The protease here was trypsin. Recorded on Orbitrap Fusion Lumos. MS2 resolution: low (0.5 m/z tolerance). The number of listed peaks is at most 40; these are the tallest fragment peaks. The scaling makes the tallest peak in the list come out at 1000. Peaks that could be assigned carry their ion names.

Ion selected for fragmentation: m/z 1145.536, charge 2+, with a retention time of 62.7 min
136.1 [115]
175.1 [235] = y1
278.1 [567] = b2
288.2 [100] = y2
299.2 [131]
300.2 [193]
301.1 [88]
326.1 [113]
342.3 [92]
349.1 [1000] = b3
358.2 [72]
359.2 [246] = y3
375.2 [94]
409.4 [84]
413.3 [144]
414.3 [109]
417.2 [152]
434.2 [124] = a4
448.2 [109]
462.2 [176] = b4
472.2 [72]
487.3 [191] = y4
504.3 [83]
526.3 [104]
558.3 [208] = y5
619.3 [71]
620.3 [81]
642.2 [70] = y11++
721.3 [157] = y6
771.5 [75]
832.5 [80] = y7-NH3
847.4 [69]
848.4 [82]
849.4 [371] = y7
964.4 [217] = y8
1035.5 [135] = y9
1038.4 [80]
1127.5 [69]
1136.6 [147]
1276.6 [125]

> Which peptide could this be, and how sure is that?
- YNAIVNQM[Oxidation]GM[Oxidation]TADQYAQALR | very high, 99%